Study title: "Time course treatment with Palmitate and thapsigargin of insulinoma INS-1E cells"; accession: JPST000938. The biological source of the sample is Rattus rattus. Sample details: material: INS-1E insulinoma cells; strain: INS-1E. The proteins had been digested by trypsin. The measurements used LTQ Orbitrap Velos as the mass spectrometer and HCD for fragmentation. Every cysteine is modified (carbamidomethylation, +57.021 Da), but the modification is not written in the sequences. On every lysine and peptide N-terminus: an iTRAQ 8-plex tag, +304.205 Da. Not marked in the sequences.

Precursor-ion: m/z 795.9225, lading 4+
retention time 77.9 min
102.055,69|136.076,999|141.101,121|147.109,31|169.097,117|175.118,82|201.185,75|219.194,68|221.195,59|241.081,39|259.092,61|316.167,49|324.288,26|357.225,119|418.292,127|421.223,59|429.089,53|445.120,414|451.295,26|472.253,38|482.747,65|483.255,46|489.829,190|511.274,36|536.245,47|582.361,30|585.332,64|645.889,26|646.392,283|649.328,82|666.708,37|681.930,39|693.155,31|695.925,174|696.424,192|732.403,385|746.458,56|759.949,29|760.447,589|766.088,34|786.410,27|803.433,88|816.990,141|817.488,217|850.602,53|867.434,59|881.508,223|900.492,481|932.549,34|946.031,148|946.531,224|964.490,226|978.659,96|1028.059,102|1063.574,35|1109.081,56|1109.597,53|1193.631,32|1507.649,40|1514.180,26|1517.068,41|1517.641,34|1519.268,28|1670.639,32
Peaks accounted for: 102.055 is E immonium; 136.076 is Y immonium; 141.101 is internal PA-CO; 169.097 is internal PA; 175.118 is y1; 241.081 is internal EE-H2O; 259.092 is internal EE; 316.167 is y5-H2O²⁺; 357.225 is y3-CH4SO; 418.292 is b1; 421.223 is y3; 472.253 is y4-CH4SO; 482.747 is y8²⁺; 483.255 is y8²⁺ iso1; 489.829 is b3²⁺; 536.245 is y4; 585.332 is y5-CH4SO; 646.392 is b6²⁺; 649.328 is y5; 695.925 is b7²⁺; 696.424 is b7²⁺ iso1; 732.403 is y6-CH4SO; 760.447 is b8²⁺; 803.433 is y7-CH4SO; 816.990 is b9²⁺; 817.488 is b9²⁺ iso1; 850.602 is b2; 867.434 is y7; 881.508 is b10²⁺; 900.492 is y8-CH4SO; 946.031 is b11²⁺; 946.531 is b11²⁺ iso1; 964.490 is y8; 978.659 is b3; 1109.081 is b13²⁺; 1109.597 is b13²⁺ iso1
ID: LKQPSEVELEEYYPAFLDM[+15.9949]VR
Confidence: 99%
Other candidates: none
Modified residues: oxidation on M19
Elemental formula: C131[13C]14H226N32[15N]2O43S
Calculated monoisotopic mass: 3179.6674 Da
Share of listed intensity explained: 80%
Backbone bonds with an ion: 15 of 20
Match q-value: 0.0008
Neutral mass: 3179.661 Da
Residues the ladder does not order: P4-E6, A15-F16, M19-V20